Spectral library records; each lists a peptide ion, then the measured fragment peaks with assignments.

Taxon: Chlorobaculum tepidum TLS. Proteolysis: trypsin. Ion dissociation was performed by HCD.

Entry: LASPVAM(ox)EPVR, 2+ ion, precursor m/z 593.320
(1137.3390 10)
(1001.5074 20) <y9>
(986.5048 27)
(937.5072 19) <y9-CH4SO>
(914.4773 40) <y8>
(886.9429 11)
(872.4668 14)
(850.4786 37) <y8-CH4SO>
(817.4239 35) <y7>
(773.3949 43)
(753.4273 16) <y7-CH4SO>
(718.3547 100) <y6>
(670.8054 11)
(654.3568 42) <y6-CH4SO>
(647.3178 18) <y5>
(588.8278 8)
(529.3111 37)
(501.2580 12) <y9(2+)>
(500.2812 8) <y4>
(492.2530 17) <y9-H2O(2+)>
(457.7420 73) <y8(2+)>
(443.7203 8)
(442.2751 9)
(436.9872 9)
(425.7440 11) <y8-CH4SO(2+)>
(371.2408 22) <y3>
(369.7390 9)
(368.6422 8)
(360.6879 8)
(355.0704 44)
(313.1875 15)
(299.0624 12)
(284.1593 11) <int SPV>
(272.1601 13) <b3>
(266.1495 20) <int SPV-H2O>
(251.2232 7)
(242.2279 7)
(233.1313 9)
(225.4201 8)
(199.1439 16)
(197.1284 21) <int PV>
(186.1239 10)
(186.0873 9)
(185.1284 35) <b2>
(185.0916 22) <int SP>
Estimated confidence: 99%

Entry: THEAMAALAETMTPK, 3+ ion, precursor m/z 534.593
(1157.9795 2)
(1002.0819 3)
(896.4306 4) <b9>
(890.4647 10) <y8>
(885.5334 3)
(875.4606 3)
(872.4487 4) <y8-H2O>
(825.3910 21) <b8>
(807.3843 4) <b8-H2O>
(797.3939 3) <a8>
(794.6771 3)
(777.3798 70) <y7>
(759.3684 13) <y7-H2O>
(712.3072 100) <b7>
(706.3428 52) <y6>
(694.2968 12) <b7-H2O>
(688.3318 11) <y6-H2O>
(684.3110 10) <a7>
(670.3235 4)
(667.2907 4)
(651.3302 3)
(641.2705 72) <b6>
(641.2098 3)
(639.2493 3)
(636.3076 2)
(623.2591 8) <b6-H2O>
(613.2766 5) <a6>
(611.2609 3)
(609.5093 2)
(596.2525 3)
(583.2689 4)
(582.7724 3)
(581.2684 10)
(577.3013 30) <y5>
(570.2339 20) <b5>
(559.2912 5) <y5-H2O>
(552.2240 4) <b5-H2O>
(540.2222 4)
(528.7853 3)
(516.2122 3)
(510.2292 8)
(497.1831 3)
(494.2347 3)
(476.2540 7) <y4>
(463.1862 4) <int ETMT>
(458.2422 6) <y4-H2O>
(439.1932 21) <b4>
(433.1768 3) <int AETM>
(405.3097 3)
(403.9834 2)
(380.1890 4) <y7-H2O(2+)>
(368.1564 22) <b3>
(365.5302 3)
(360.7942 3)
(360.7714 3)
(356.6974 2)
(356.6580 6) <b7(2+)>
(345.2129 22) <y3>
(344.1274 5)
(342.6575 2)
(338.1462 5) <int HEA>
(321.1400 6) <b6(2+)>
(316.1326 3)
(302.1346 7) <int AET>
(301.1865 5)
(284.1228 4) <int AET-H2O>
(282.0398 2)
(271.6229 4)
(267.1083 5) <int HE>
(263.5707 3)
(244.1765 1)
(244.1653 74) <y2>
(243.4394 2)
(239.1136 16) <b2>
(233.0955 6) <int TM>
(231.0969 3) <int ET>
(226.1547 12) <y2-H2O>
(224.8068 2)
(222.0861 2)
(213.0873 3) <int ET-H2O>
(205.1003 6) <int TM-CO>
(201.0868 12) <int EA>
(199.1076 2) <int TP>
(195.0877 2)
(185.1282 7) <int AL>
(180.5342 2)
Estimated confidence: 99%